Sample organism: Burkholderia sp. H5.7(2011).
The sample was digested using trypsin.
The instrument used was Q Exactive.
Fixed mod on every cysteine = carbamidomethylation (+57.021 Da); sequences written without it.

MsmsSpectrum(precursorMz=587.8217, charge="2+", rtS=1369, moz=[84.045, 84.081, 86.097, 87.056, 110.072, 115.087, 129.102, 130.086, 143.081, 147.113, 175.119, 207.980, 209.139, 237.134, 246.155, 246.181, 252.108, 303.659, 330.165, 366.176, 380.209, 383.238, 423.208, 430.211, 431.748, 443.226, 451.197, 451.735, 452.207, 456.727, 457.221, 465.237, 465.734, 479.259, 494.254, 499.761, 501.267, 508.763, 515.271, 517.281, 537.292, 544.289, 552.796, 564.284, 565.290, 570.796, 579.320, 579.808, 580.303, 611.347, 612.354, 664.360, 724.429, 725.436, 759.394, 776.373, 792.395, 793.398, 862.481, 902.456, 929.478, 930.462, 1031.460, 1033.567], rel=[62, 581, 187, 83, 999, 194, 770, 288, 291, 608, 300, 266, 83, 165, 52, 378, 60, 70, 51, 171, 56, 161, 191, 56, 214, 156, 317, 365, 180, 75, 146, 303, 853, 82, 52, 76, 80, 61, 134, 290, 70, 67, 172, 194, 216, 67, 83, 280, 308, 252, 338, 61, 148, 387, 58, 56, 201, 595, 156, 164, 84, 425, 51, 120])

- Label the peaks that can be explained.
  immonium E-H2O = 84.045 | immonium K-NH3 = 84.081 | immonium L/I = 86.097 | immonium N = 87.056 | immonium H = 110.072 | a2 = 115.087 | y1-H2O = 129.102 | y1-NH3 = 130.086 | b2 = 143.081 | y1 = 147.113 | y2 = 246.181 | VEH internal = 366.176 | y3 = 383.238 | a5 = 423.208 | b5 = 451.197 | b9 2+ = 465.237 | y8-H2O 2+ = 479.259 | b6 = 564.284 | y5 = 611.347 | y6 = 724.429 | b8 = 792.395

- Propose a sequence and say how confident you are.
  AAGNHIVEHVK
Match probability: 0.99
Other possibilities: none in contention

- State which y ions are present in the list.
  y1, y2, y3, y5 and y6.

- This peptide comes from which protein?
  Succinate dehydrogenase flavoprotein subunit (DPR02_30330, A0AAQ0FAA4, Burkholderia cepacia), residues 417 to 427; the same sequence is also encoded elsewhere (other genes: 15).

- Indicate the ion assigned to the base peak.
  The signal at m/z 110.072 corresponds to immonium H, namely the immonium ion of histidine.